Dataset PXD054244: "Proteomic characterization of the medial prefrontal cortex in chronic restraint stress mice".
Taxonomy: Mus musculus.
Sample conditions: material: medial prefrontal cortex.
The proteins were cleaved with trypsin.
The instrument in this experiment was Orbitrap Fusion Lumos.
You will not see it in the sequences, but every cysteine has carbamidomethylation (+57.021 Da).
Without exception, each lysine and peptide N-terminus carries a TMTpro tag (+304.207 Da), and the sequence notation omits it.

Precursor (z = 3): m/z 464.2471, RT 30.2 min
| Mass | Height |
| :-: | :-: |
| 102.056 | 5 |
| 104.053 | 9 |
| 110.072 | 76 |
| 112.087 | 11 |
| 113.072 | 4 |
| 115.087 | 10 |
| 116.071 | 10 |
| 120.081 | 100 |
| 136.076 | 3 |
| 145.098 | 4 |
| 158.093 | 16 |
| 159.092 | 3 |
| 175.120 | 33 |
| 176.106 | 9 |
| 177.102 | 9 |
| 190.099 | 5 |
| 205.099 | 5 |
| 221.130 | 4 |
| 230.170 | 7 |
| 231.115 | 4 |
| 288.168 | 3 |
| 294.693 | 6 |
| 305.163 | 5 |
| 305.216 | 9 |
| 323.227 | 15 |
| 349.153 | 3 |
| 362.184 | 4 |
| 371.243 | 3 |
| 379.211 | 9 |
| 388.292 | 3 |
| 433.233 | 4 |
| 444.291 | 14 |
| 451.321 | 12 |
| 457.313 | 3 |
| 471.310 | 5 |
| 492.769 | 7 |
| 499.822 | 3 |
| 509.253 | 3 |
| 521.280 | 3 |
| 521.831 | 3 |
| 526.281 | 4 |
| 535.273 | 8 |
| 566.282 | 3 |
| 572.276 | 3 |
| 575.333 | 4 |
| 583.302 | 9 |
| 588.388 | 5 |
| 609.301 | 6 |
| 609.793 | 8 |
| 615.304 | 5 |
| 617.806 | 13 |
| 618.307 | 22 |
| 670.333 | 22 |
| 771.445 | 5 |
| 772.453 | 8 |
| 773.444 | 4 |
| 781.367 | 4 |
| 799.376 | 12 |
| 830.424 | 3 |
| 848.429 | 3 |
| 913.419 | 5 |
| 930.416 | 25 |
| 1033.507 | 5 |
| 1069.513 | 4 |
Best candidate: RMESGFGFR 0.99
Mods: only the fixed ones
Molecular formula: C55[13C]7H96N16[15N]2O16S
Calculated monoisotopic mass: 1389.7148 Da
Share of listed intensity explained: 50%
Bonds covered: 8 of 8
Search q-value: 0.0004
Neutral mass: 1389.719 Da
Stretches of unproven order: none
Fragment ions: 175.120: y1 +R, 379.211: y3 +GF, 526.281: y4 +F, 583.302: y5 +G, 670.333: y6 +S, 799.376: y7 +E, 930.416: y8 +M, 433.233: b5²⁺, 535.273: b7²⁺ +FG, 158.093: y1-NH3, 305.163: y2-NH3, 362.184: y3-NH3, 509.253: y4-NH3, 781.367: y7-H2O, 575.333: b2-NH3, 288.168: b2-NH3²⁺, 848.429: b5-NH3, 177.102: int. GF-CO, 205.099: int. GF, 349.153: int. SGFG, 102.056: immonium E, 104.053: immonium M, 112.087: immonium R-NH3, 120.081: immonium F, 305.216: whole tag